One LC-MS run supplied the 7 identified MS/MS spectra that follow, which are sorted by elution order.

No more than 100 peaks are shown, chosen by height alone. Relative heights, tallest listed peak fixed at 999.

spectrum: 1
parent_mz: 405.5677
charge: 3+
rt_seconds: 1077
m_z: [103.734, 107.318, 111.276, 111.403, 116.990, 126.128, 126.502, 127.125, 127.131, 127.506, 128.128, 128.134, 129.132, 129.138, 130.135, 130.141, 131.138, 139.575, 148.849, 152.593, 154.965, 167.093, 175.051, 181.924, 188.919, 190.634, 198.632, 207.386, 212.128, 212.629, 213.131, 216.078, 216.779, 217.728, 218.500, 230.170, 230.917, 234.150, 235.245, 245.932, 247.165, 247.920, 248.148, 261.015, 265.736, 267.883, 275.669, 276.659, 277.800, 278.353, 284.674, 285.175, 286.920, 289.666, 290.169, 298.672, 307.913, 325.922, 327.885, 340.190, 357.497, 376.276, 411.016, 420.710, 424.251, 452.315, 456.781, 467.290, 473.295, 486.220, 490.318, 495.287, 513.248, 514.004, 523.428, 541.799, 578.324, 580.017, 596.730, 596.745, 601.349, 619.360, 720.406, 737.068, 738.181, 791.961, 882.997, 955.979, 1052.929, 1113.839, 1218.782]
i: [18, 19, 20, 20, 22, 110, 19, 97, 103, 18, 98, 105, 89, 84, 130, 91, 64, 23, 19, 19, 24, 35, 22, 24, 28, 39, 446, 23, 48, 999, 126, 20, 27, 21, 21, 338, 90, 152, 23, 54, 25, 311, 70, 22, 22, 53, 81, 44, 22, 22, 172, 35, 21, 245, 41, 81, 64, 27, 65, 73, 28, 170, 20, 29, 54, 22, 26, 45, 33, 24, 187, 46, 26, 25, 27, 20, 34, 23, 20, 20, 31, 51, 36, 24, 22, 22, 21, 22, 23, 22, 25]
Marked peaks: 126.128 -> tag reporter | 127.125 -> tag reporter | 127.131 -> tag reporter | 128.128 -> tag reporter | 128.134 -> tag reporter | 129.132 -> tag reporter | 129.138 -> tag reporter | 130.135 -> tag reporter | 130.141 -> tag reporter | 131.138 -> tag reporter | 230.170 -> tag ion | 376.276 -> y1 | 467.290 -> b4 | 473.295 -> y2-NH3 | 490.318 -> y2 | 578.324 -> b5-H2O | 601.349 -> y3-H2O | 619.360 -> y3
Interpretation: [+42.0106]-LPLTEENK[+229.1629]
Estimated probability: 90%
Elemental formula: C51[13C]4H92N11[15N]O18
Explained intensity: 29%
Cleavages seen: 4 of 7
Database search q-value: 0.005
Measured neutral mass: 1213.681 Da
Order not fixed by the main ion series: L1-T4

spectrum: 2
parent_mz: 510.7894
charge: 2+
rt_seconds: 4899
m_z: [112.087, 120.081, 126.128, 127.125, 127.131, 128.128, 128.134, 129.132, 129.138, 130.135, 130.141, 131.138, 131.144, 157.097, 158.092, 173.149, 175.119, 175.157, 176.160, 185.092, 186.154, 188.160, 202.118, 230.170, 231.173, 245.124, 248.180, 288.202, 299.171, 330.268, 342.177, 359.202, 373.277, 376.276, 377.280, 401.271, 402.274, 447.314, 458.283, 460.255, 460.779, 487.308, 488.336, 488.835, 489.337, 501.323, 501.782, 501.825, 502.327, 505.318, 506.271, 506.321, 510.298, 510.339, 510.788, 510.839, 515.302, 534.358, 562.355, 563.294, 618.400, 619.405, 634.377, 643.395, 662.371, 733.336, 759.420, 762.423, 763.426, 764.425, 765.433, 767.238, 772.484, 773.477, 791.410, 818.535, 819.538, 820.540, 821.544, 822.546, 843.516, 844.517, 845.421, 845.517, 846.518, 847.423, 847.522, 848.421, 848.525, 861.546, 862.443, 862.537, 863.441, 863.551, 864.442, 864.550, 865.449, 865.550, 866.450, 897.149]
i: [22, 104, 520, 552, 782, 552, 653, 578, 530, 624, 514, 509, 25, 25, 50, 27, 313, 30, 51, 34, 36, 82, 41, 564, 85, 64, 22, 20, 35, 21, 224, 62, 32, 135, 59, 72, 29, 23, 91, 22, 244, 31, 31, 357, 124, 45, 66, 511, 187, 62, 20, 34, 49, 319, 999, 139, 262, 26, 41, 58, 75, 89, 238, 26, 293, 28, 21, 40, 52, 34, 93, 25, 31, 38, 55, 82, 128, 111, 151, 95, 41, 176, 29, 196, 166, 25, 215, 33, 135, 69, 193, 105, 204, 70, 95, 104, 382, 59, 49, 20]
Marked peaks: 112.087 -> immonium R-NH3 | 126.128 -> tag reporter | 127.125 -> tag reporter | 127.131 -> tag reporter | 128.128 -> tag reporter | 128.134 -> tag reporter | 129.132 -> tag reporter | 129.138 -> tag reporter | 130.135 -> tag reporter | 130.141 -> tag reporter | 131.138 -> tag reporter | 131.144 -> tag reporter | 158.092 -> y1-NH3 | 175.119 -> y1 | 230.170 -> tag ion | 231.173 -> tag ion M+1 | 288.202 -> y2 | 359.202 -> b1 | 458.283 -> b2 | 501.782 -> precursor-H2O^2 | 510.788 -> precursor^2 | 563.294 -> y5 | 662.371 -> y6
Interpretation: [+229.1629]-EVM[+15.9949]GALR
Estimated probability: 85%
Alternative assignments: [+229.1629]-EVGM[+15.9949]ALR (confidence 5%)
Elemental formula: C40[13C]4H78N11[15N]O13S
Explained intensity: 53%
Cleavages seen: 4 of 6
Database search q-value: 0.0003
Measured neutral mass: 1019.564 Da
Order not fixed by the main ion series: M3-A5

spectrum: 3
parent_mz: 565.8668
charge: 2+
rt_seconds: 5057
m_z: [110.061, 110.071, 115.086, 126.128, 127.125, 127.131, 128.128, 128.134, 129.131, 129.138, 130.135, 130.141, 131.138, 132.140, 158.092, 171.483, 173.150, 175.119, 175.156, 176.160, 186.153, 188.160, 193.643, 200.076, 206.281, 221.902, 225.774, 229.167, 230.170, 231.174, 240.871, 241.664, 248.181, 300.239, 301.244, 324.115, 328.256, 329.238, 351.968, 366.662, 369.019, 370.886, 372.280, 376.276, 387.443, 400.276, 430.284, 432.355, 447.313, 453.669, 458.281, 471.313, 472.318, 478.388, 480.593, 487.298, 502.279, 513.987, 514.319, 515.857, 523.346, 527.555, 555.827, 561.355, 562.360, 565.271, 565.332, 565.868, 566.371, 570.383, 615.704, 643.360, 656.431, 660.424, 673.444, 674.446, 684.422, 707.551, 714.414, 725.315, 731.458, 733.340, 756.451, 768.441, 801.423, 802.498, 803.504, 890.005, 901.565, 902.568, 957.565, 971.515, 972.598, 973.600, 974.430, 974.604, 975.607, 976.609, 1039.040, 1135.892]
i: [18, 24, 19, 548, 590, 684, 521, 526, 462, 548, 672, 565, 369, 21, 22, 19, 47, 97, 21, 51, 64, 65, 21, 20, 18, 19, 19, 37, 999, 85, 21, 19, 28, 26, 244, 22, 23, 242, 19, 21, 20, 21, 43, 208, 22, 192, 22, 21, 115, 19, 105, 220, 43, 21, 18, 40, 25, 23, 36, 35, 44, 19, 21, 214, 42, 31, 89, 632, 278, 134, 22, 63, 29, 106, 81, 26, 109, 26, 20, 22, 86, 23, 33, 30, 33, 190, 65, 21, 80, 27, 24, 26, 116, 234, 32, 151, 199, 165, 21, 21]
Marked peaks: 126.128 -> tag reporter | 127.125 -> tag reporter | 127.131 -> tag reporter | 128.128 -> tag reporter | 128.134 -> tag reporter | 129.131 -> tag reporter | 129.138 -> tag reporter | 130.135 -> tag reporter | 130.141 -> tag reporter | 131.138 -> tag reporter | 132.140 -> tag reporter M+1 | 230.170 -> tag ion | 231.174 -> tag ion M+1 | 301.244 -> a1 | 329.238 -> b1 | 372.280 -> a2 | 376.276 -> y1 | 400.276 -> b2 | 430.284 -> y2-NH3 | 447.313 -> y2 | 471.313 -> b3 | 472.318 -> b3 M+1 | 561.355 -> y3 | 562.360 -> y3 M+1 | 565.868 -> precursor^2 | 566.371 -> precursor^2 M+1 | 570.383 -> b4 | 656.431 -> a5 | 660.424 -> y4 | 684.422 -> b5 | 731.458 -> y5 | 802.498 -> y6 | 803.504 -> y6 M+1
Interpretation: [+229.1629]-VAAVNAK[+229.1629]
Estimated probability: 99%
Elemental formula: C45[13C]8H93N11[15N]2O13
Explained intensity: 77%
Cleavages seen: 6 of 6
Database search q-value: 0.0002
Measured neutral mass: 1129.719 Da
Order not fixed by the main ion series: none

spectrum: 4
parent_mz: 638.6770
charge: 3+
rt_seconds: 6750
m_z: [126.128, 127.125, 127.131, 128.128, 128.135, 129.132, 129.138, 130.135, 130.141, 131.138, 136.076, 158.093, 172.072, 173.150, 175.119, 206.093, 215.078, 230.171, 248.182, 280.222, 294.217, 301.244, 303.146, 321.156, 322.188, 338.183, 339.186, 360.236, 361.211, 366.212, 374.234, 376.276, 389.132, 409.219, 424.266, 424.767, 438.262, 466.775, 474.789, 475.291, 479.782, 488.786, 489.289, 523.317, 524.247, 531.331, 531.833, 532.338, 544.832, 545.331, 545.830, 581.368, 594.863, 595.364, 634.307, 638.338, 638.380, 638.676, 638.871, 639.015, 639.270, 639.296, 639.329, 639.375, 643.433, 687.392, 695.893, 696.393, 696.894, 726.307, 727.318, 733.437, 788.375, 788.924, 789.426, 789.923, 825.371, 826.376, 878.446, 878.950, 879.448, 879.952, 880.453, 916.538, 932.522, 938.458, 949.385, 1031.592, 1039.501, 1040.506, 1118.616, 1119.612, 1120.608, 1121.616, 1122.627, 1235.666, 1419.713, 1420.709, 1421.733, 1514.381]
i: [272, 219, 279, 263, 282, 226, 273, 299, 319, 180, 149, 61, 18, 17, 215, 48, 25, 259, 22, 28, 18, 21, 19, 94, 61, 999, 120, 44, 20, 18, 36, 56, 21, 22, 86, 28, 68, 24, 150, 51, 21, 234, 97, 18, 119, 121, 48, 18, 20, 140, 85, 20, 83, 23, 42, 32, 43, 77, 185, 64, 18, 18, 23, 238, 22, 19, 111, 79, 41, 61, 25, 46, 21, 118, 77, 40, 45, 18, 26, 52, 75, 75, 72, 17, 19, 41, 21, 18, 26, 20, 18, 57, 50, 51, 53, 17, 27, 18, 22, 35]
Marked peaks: 126.128 -> tag reporter | 127.125 -> tag reporter | 127.131 -> tag reporter | 128.128 -> tag reporter | 128.135 -> tag reporter | 129.132 -> tag reporter | 129.138 -> tag reporter | 130.135 -> tag reporter | 130.141 -> tag reporter | 131.138 -> tag reporter | 136.076 -> immonium Y | 158.093 -> y1-NH3 | 175.119 -> y1 | 230.171 -> tag ion | 294.217 -> b1^2 | 321.156 -> y2-NH3 | 338.183 -> y2 | 339.186 -> y2 M+1 | 374.234 -> b2^2 | 389.132 -> internal SDAD | 438.262 -> b3^2 | 479.782 -> b4-H2O^2 | 488.786 -> b4^2 | 489.289 -> b4^2 M+1 | 524.247 -> y4 | 545.331 -> b5^2 | 545.830 -> b5^2 M+1 | 594.863 -> b6^2 | 595.364 -> b6^2 M+1 | 638.676 -> precursor^3 | 639.015 -> precursor^3 M+1 | 695.893 -> b8^2 | 696.393 -> b8^2 M+1 | 696.894 -> b8^2 M+2 | 726.307 -> y6 | 727.318 -> y6 M+1 | 788.924 -> b10^2 | 789.426 -> b10^2 M+1 | 789.923 -> b10^2 M+2 | 825.371 -> y7 | 826.376 -> y7 M+1 | 938.458 -> y8 | 1039.501 -> y9 | 1040.506 -> y9 M+1
Interpretation: [+229.1629]-K[+229.1629]C[+57.0215]QTLVSDADYR
Estimated probability: 99%
Elemental formula: C76[13C]8H138N20[15N]2O26S
Explained intensity: 72%
Cleavages seen: 9 of 11
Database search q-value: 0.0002
Measured neutral mass: 1913.009 Da
Order not fixed by the main ion series: S7-D8, A9-D10

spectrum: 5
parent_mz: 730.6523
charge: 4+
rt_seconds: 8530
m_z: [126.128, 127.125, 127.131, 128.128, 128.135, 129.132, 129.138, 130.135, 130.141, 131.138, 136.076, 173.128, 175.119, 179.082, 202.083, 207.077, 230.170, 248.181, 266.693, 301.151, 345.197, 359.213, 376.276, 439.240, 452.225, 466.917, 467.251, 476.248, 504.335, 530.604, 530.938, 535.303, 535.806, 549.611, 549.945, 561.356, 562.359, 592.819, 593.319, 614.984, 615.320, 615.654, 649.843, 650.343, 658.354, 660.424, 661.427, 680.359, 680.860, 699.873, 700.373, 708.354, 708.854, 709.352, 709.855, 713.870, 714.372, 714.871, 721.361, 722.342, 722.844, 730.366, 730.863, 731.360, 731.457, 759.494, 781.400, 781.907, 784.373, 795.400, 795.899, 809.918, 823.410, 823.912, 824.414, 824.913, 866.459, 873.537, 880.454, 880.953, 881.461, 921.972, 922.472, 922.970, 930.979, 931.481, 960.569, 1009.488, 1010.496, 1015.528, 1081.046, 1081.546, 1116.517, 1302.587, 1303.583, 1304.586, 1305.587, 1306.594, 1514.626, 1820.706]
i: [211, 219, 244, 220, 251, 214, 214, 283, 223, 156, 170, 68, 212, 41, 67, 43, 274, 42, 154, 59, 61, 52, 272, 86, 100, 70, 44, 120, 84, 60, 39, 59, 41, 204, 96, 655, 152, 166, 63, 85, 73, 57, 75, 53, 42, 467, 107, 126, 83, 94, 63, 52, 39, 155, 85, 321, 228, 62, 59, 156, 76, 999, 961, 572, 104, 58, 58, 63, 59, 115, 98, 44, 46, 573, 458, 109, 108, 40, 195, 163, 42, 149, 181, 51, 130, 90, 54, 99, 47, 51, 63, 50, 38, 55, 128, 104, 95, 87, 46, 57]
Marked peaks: 126.128 -> tag reporter | 127.125 -> tag reporter | 127.131 -> tag reporter | 128.128 -> tag reporter | 128.135 -> tag reporter | 129.132 -> tag reporter | 129.138 -> tag reporter | 130.135 -> tag reporter | 130.141 -> tag reporter | 131.138 -> tag reporter | 136.076 -> immonium Y | 202.083 -> internal SN | 230.170 -> tag ion | 301.151 -> internal VSN | 359.213 -> b1 | 376.276 -> y1 | 476.248 -> b9^3 | 504.335 -> y2 | 530.604 -> b10^3 | 530.938 -> b10^3 M+1 | 535.303 -> b5^2 | 535.806 -> b5^2 M+1 | 549.611 -> b11^3 | 549.945 -> b11^3 M+1 | 561.356 -> y3 | 562.359 -> y3 M+1 | 592.819 -> b6^2 | 593.319 -> b6^2 M+1 | 649.843 -> b8^2 | 650.343 -> b8^2 M+1 | 660.424 -> y4 | 661.427 -> y4 M+1 | 713.870 -> b9^2 | 714.372 -> b9^2 M+1 | 714.871 -> b9^2 M+2 | 759.494 -> y5 | 795.400 -> b10^2 | 795.899 -> b10^2 M+1 | 823.912 -> b11^2 | 824.414 -> b11^2 M+1 | 824.913 -> b11^2 M+2 | 873.537 -> y6 | 880.454 -> b12^2 | 880.953 -> b12^2 M+1 | 881.461 -> b12^2 M+2 | 921.972 -> b13-H2O^2 | 922.472 -> b13-H2O^2 M+1 | 922.970 -> b13-H2O^2 M+2 | 930.979 -> b13^2 | 931.481 -> b13^2 M+1 | 960.569 -> y7 | 1081.046 -> b16^2 | 1081.546 -> b16^2 M+1
Interpretation: [+229.1629]-ETHK[+229.1629]DDGGQYGITVSNVVGQK[+229.1629]
Estimated probability: 99%
Elemental formula: C118[13C]12H210N31[15N]3O41
Explained intensity: 60%
Cleavages seen: 16 of 20
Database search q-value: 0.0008
Measured neutral mass: 2918.580 Da
Order not fixed by the main ion series: T2-D5

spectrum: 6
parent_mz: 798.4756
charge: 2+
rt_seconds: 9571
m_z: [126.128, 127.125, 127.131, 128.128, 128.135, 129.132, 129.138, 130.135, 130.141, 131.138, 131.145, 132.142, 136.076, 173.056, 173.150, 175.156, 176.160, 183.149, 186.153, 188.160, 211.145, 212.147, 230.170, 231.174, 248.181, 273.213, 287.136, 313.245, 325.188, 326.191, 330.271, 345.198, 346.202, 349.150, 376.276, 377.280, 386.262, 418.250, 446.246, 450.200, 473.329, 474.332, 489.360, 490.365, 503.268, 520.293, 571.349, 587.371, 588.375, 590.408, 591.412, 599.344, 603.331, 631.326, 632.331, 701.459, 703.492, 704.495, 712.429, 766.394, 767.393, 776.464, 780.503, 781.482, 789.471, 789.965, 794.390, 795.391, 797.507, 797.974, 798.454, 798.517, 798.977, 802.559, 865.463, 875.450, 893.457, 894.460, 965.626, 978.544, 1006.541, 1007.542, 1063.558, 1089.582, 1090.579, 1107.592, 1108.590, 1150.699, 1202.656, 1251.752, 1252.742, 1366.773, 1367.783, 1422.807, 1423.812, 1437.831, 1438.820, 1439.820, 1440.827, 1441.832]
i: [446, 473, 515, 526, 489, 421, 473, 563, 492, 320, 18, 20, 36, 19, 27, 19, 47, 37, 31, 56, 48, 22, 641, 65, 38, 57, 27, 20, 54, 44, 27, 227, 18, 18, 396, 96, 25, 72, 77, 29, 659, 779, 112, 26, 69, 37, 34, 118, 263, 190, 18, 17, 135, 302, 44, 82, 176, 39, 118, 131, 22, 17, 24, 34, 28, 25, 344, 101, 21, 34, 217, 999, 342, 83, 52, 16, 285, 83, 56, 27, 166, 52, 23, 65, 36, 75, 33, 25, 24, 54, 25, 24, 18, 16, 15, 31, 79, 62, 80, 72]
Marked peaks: 126.128 -> tag reporter | 127.125 -> tag reporter | 127.131 -> tag reporter | 128.128 -> tag reporter | 128.135 -> tag reporter | 129.132 -> tag reporter | 129.138 -> tag reporter | 130.135 -> tag reporter | 130.141 -> tag reporter | 131.138 -> tag reporter | 131.145 -> tag reporter | 132.142 -> tag reporter M+1 | 136.076 -> immonium Y | 230.170 -> tag ion | 231.174 -> tag ion M+1 | 287.136 -> internal TGQ | 345.198 -> b1 | 346.202 -> b1 M+1 | 349.150 -> internal GQY | 376.276 -> y1 | 377.280 -> y1 M+1 | 418.250 -> a2 | 446.246 -> b2 | 450.200 -> internal TGQY | 489.360 -> y2 | 490.365 -> y2 M+1 | 503.268 -> b3 | 590.408 -> y3 | 591.412 -> y3 M+1 | 603.331 -> a4 | 631.326 -> b4 | 632.331 -> b4 M+1 | 703.492 -> y4 | 704.495 -> y4 M+1 | 766.394 -> a5 | 767.393 -> a5 M+1 | 789.471 -> precursor-H2O^2 | 789.965 -> precursor-H2O^2 M+1 | 794.390 -> b5 | 795.391 -> b5 M+1 | 802.559 -> y5 | 865.463 -> a6 | 875.450 -> b6-H2O | 893.457 -> b6 | 894.460 -> b6 M+1 | 965.626 -> y6 | 978.544 -> a7 | 1006.541 -> b7 | 1007.542 -> b7 M+1 | 1089.582 -> b8-H2O | 1090.579 -> b8-H2O M+1 | 1107.592 -> b8 | 1108.590 -> b8 M+1 | 1150.699 -> y8 | 1202.656 -> b9-H2O | 1251.752 -> y9 | 1252.742 -> y9 M+1
Interpretation: [+229.1629]-DTGQYVLTLK[+229.1629]
Estimated probability: 99%
Elemental formula: C67[13C]8H124N14[15N]2O21
Explained intensity: 66%
Cleavages seen: 9 of 9
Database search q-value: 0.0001
Measured neutral mass: 1594.937 Da
Order not fixed by the main ion series: none

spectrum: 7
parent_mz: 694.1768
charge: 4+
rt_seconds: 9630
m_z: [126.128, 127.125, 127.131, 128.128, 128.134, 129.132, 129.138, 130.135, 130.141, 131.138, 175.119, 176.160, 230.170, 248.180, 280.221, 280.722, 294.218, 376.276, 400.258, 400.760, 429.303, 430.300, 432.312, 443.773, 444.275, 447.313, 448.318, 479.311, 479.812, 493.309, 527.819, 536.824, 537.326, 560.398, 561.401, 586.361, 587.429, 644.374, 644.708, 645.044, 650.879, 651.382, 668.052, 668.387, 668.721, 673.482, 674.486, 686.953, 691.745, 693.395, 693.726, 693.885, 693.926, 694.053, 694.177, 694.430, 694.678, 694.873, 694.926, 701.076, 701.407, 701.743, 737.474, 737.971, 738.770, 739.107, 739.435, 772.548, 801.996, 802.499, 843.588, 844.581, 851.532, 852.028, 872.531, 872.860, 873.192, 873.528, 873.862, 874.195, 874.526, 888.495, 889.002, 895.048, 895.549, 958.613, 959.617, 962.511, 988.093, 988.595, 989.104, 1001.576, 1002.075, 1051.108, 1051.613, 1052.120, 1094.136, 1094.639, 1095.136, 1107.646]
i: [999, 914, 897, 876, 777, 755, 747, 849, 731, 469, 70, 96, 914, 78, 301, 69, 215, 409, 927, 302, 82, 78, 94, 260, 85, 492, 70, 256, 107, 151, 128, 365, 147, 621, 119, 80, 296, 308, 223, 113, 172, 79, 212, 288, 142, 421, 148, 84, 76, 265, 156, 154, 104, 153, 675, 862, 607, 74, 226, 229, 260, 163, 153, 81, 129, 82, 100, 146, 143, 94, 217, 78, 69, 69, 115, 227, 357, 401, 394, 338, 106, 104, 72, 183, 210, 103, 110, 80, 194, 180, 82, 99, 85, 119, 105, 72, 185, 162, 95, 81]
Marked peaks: 126.128 -> tag reporter | 127.125 -> tag reporter | 127.131 -> tag reporter | 128.128 -> tag reporter | 128.134 -> tag reporter | 129.132 -> tag reporter | 129.138 -> tag reporter | 130.135 -> tag reporter | 130.141 -> tag reporter | 131.138 -> tag reporter | 230.170 -> tag ion | 294.218 -> b1^2 | 376.276 -> y1 | 400.258 -> b3^2 | 400.760 -> b3^2 M+1 | 429.303 -> y2-H2O | 443.773 -> b4^2 | 444.275 -> b4^2 M+1 | 447.313 -> y2 | 448.318 -> y2 M+1 | 493.309 -> b5^2 | 527.819 -> b6-H2O^2 | 536.824 -> b6^2 | 537.326 -> b6^2 M+1 | 560.398 -> y3 | 561.401 -> y3 M+1 | 586.361 -> b7^2 | 587.429 -> b1 | 644.374 -> b12^3 | 644.708 -> b12^3 M+1 | 645.044 -> b12^3 M+2 | 650.879 -> b8^2 | 651.382 -> b8^2 M+1 | 668.052 -> b13^3 | 668.387 -> b13^3 M+1 | 668.721 -> b13^3 M+2 | 673.482 -> y4 | 674.486 -> y4 M+1 | 686.953 -> y9^2 | 694.177 -> precursor^4 | 694.430 -> precursor^4 M+1 | 694.678 -> precursor^4 M+2 | 694.926 -> precursor^4 M+3 | 701.076 -> b14^3 | 701.407 -> b14^3 M+1 | 701.743 -> b14^3 M+2 | 737.474 -> y10^2 | 737.971 -> y10^2 M+1 | 738.770 -> b15^3 | 739.107 -> b15^3 M+1 | 739.435 -> b15^3 M+2 | 772.548 -> y5 | 801.996 -> y11^2 | 802.499 -> y11^2 M+1 | 843.588 -> y6 | 844.581 -> y6 M+1 | 851.532 -> y12^2 | 852.028 -> y12^2 M+1 | 895.048 -> y13^2 | 895.549 -> y13^2 M+1 | 958.613 -> y7 | 959.617 -> y7 M+1 | 988.093 -> y15^2 | 988.595 -> y15^2 M+1 | 989.104 -> y15^2 M+2 | 1001.576 -> b13^2 | 1002.075 -> b13^2 M+1 | 1051.108 -> b14^2 | 1051.613 -> b14^2 M+1 | 1052.120 -> b14^2 M+2 | 1094.136 -> y17^2 | 1094.639 -> y17^2 M+1 | 1095.136 -> y17^2 M+2 | 1107.646 -> b15^2
Interpretation: [+229.1629]-K[+229.1629]PDSVSVETGK[+229.1629]DAVILAK[+229.1629]
Estimated probability: 99%
Elemental formula: C113[13C]16H221N25[15N]4O36
Explained intensity: 84%
Cleavages seen: 15 of 17
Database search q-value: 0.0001
Measured neutral mass: 2772.678 Da
Order not fixed by the main ion series: P2-D3, G10-K11

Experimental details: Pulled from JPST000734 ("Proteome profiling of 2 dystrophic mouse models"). Source organism: Mus musculus. Muscle cryosections lysed in SDS, filter-aided digestion with trypsin, TMT10plex labelling, IPG-IEF pH 3.7-4.9 peptide fractionation; nanoLC C18 with DMSO/formic acid gradient, Q Exactive data-dependent top-5 HCD. Sample details: strain: C57BL/6 background; material: tibialis anterior muscle; health: mixed: healthy and Duchenne muscular dystrophy models; time: 80 weeks of age; multiplexed genotypes: wild type, mdx, mdx52 (3 mice each). The digest was prepared with trypsin. Recorded with HCD fragmentation (instrument: Q Exactive).